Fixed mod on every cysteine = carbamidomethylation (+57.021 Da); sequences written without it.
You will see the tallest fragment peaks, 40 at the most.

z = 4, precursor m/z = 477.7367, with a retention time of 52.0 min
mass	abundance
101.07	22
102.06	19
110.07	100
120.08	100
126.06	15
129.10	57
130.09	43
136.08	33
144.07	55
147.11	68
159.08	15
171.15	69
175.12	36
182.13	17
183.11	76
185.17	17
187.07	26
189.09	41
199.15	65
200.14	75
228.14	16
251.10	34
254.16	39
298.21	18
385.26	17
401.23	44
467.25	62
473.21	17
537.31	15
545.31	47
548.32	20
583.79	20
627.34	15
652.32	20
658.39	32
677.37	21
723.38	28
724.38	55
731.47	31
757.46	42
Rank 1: DTGAFLHSHQHEYPLR, high
Modified residues: none | Mass error: +5.4 ppm | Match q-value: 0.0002 | Protein: Dolichyl-phosphate-mannose--protein mannosyltransferase 4 (PMT4, Q59X23) | Organism: Candida albicans | Order not shown by the fragments: D1-L6, S8-H11, P14-L15
Fragment annotation: 110.07: imm. H, 120.08: imm. F, 189.09: a2, 175.12: y1, 136.08: imm. Y, 101.07: imm. Q, 677.37: y5, 548.32: y4, 652.32: y10++, 583.79: y9++, 102.06: imm. E, 385.26: y3

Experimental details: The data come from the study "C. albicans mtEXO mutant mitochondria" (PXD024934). The sample originates from Candida albicans. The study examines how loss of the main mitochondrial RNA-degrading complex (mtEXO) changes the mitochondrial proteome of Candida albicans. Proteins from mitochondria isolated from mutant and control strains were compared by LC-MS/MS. Recorded for this sample: material: isolated mitochondria; extract: FASP trypsin digest. Digestion enzyme: trypsin. Note that the data were acquired on LTQ Orbitrap Elite with HCD fragmentation.